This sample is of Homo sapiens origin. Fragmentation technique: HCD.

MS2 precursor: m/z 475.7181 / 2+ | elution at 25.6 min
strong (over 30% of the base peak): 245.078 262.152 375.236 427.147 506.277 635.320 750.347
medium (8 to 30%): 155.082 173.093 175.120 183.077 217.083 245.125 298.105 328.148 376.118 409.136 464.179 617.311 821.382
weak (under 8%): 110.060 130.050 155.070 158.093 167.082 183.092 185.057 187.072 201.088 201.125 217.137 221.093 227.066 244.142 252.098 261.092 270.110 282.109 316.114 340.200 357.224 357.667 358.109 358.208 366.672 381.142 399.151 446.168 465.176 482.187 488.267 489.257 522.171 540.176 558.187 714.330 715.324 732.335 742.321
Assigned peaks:
y1 175.120
y2 262.152
y3 375.236
y4 506.277
y5 635.320
y6 750.347
y7 821.382
b2 201.088
b3 316.114
y1-NH3 158.093
y2-H2O 244.142
y2-NH3 245.125
y3-H2O 357.224
y3-NH3 358.208
y4-H2O 488.267
y5-H2O 617.311
y6-H2O 732.335
y6-H2O++ 366.672
b2-H2O 183.077
b3-H2O 298.105
b4-H2O 427.147
b5-H2O 558.187
a2 173.093
internal AD 187.072
internal LS 201.125
internal DE-CO 217.083
internal DE-H2O 227.066
internal DE 245.078
internal EM 261.092
internal DEM-H2O 358.109
internal DEM 376.118
Proposed peptides: {"EADEMLSR": "99%"}
Precursor mass error: +4.4 ppm; Matched intensity: 86%; Backbone bonds with an ion: 7 of 7; Precursor neutral mass: 949.422 Da; Order not shown by the fragments: none